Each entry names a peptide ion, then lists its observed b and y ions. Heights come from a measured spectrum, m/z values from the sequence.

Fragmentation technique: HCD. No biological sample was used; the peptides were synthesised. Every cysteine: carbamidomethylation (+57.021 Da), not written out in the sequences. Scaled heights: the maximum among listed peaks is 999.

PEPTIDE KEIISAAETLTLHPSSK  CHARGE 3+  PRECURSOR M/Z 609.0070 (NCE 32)
147.113  89 = y(1)
234.145  80 = y(2)
258.145  89 = b(2)
278.148  75 = y(5)^2
321.177  119 = y(3)
334.690  32 = y(6)^2
357.213  23 = b(7)^2
371.229  167 = b(3)
385.214  135 = y(7)^2
418.230  999 = y(4)
441.756  88 = y(8)^2
472.258  110 = b(9)^2
484.313  129 = b(4)
492.280  44 = y(9)^2
555.289  405 = y(5)
571.345  25 = b(5)
592.320  80 = y(11)^2
627.838  37 = y(12)^2
642.382  222 = b(6)
668.373  287 = y(6)
671.354  143 = y(13)^2
704.396  44 = b(13)^2
713.419  329 = b(7)
727.896  104 = y(14)^2
769.420  820 = y(7)
784.438  40 = y(15)^2
839.954  35 = b(16)^2
842.462  336 = b(8)
882.504  334 = y(8)
943.509  239 = b(9)
983.552  280 = y(9)
1112.595  113 = y(10)
1183.632  79 = y(11)
1254.669  31 = y(12)
1341.701  92 = y(13)

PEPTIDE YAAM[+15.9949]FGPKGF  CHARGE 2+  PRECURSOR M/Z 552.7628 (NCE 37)
166.086  476 = y(1)
223.108  200 = y(2)
235.108  999 = b(2)
306.145  382 = b(3)
351.203  163 = y(3)
400.194  59 = y(7)^2
448.255  655 = y(4)
453.180  102 = b(4)
505.277  694 = y(5)
652.345  689 = y(6)
799.381  191 = y(7)
870.418  272 = y(8)
941.455  220 = y(9)

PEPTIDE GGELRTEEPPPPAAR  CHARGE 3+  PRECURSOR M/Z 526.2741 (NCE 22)
115.050  13 = b(2)
175.119  2 = y(1)
207.627  1 = y(4)^2
244.093  25 = b(3)
256.153  36 = y(5)^2
304.679  153 = y(6)^2
317.193  2 = y(3)
353.206  999 = y(7)^2
357.177  6 = b(4)
372.188  15 = b(7)^2
414.246  108 = y(4)
417.727  6 = y(8)^2
436.709  95 = b(8)^2
485.235  348 = b(9)^2
511.299  325 = y(5)
513.278  22 = b(5)
532.772  1 = y(10)^2
533.762  252 = b(10)^2
582.288  50 = b(11)^2
608.352  290 = y(6)
610.823  27 = y(11)^2
614.326  11 = b(6)
667.365  41 = y(12)^2
705.404  131 = y(7)
731.886  13 = y(13)^2
743.368  55 = b(7)
834.447  6 = y(8)
872.411  452 = b(8)
969.464  43 = b(9)
1066.516  2 = b(10)

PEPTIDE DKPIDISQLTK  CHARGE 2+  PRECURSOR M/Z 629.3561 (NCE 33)
147.113  107 = y(1)
244.129  314 = b(2)
248.160  167 = y(2)
341.182  23 = b(3)
361.245  75 = y(3)
385.208  6 = b(7)^2
449.237  5 = b(8)^2
454.266  21 = b(4)
459.269  4 = y(8)^2
489.303  66 = y(4)
507.795  865 = y(9)^2
556.303  2 = b(10)^2
569.293  31 = b(5)
571.843  118 = y(10)^2
576.335  227 = y(5)
682.377  16 = b(6)
689.419  182 = y(6)
769.409  10 = b(7)
804.446  560 = y(7)
897.468  18 = b(8)
917.530  212 = y(8)
1010.552  13 = b(9)
1014.583  999 = y(9)
1111.599  6 = b(10)

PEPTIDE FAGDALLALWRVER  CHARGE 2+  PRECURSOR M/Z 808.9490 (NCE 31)
175.119  359 = y(1)
219.113  77 = b(2)
276.134  16 = b(3)
304.162  22 = y(2)
391.161  71 = b(4)
403.230  51 = y(3)
462.198  69 = b(5)
521.811  23 = y(8)^2
559.331  20 = y(4)
575.282  69 = b(6)
578.353  21 = y(9)^2
613.872  999 = y(10)^2
671.385  20 = y(11)^2
688.366  121 = b(7)
699.896  60 = y(12)^2
735.415  23 = y(13)^2
745.410  24 = y(5)
759.404  18 = b(8)
872.488  17 = b(9)
1042.616  61 = y(8)
1214.668  16 = b(11)
1442.779  127 = b(13)

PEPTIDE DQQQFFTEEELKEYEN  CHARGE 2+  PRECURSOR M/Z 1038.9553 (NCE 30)
133.061  332 = y(1)
244.093  999 = b(2)
262.103  135 = y(2)
372.151  530 = b(3)
425.167  104 = y(3)
500.210  479 = b(4)
647.278  393 = b(5)
682.304  456 = y(5)
794.347  136 = b(6)
795.388  230 = y(6)
895.394  71 = b(7)
908.407  62 = b(14)^2
924.431  144 = y(7)
1053.474  125 = y(8)
1182.516  133 = y(9)
1283.564  243 = y(10)
1430.632  198 = y(11)
1577.701  157 = y(12)

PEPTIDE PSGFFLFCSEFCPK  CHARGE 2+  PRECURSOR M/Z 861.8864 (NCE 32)
147.113  367 = y(1)
185.092  333 = b(2)
242.114  523 = b(3)
244.166  836 = y(2)
389.182  607 = b(4)
404.196  541 = y(3)
536.250  398 = b(5)
551.265  331 = y(4)
649.334  332 = b(6)
680.307  90 = y(5)
767.339  393 = y(6)
796.403  105 = b(7)
927.370  634 = y(7)
1074.438  999 = y(8)
1187.522  643 = y(9)
1334.591  445 = y(10)
1538.681  154 = y(12)
1625.713  141 = y(13)

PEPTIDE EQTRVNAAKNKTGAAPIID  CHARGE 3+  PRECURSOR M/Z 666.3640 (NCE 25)
134.045  21 = y(1)
247.129  330 = y(2)
258.108  18 = b(2)
360.213  4 = y(3)
400.206  25 = b(7)^2
435.725  19 = b(8)^2
457.266  110 = y(4)
499.773  7 = b(9)^2
500.277  6 = y(10)^2
528.303  10 = y(5)
556.794  9 = b(10)^2
564.325  6 = y(11)^2
614.326  6 = b(5)
620.841  21 = b(11)^2
671.365  17 = b(12)^2
699.876  8 = b(13)^2
728.369  10 = b(6)
735.395  47 = b(14)^2
757.409  5 = y(8)
770.913  356 = b(15)^2
799.406  25 = b(7)
819.440  30 = b(16)^2
870.443  44 = b(8)
875.982  999 = b(17)^2
932.524  27 = b(18)^2
998.538  7 = b(9)
999.547  23 = y(10)
1127.642  7 = y(11)

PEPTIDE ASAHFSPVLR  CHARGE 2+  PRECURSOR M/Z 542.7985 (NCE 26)
159.076  36 = b(2)
175.119  328 = y(1)
367.172  345 = b(4)
428.245  999 = y(7)^2
463.764  318 = y(8)^2
484.324  229 = y(4)
507.280  223 = y(9)^2
514.241  288 = b(5)
571.356  549 = y(5)
601.273  130 = b(6)
718.425  957 = y(6)
855.484  164 = y(7)
910.478  114 = b(9)
926.521  57 = y(8)

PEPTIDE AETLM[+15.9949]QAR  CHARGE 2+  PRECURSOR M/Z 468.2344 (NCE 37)
175.119  415 = y(1)
201.087  992 = b(2)
246.156  262 = y(2)
261.129  90 = y(4)^2
302.135  211 = b(3)
317.671  137 = y(5)^2
374.215  620 = y(3)
415.219  23 = b(4)
521.250  999 = y(4)
634.334  309 = y(5)
735.382  467 = y(6)
864.424  35 = y(7)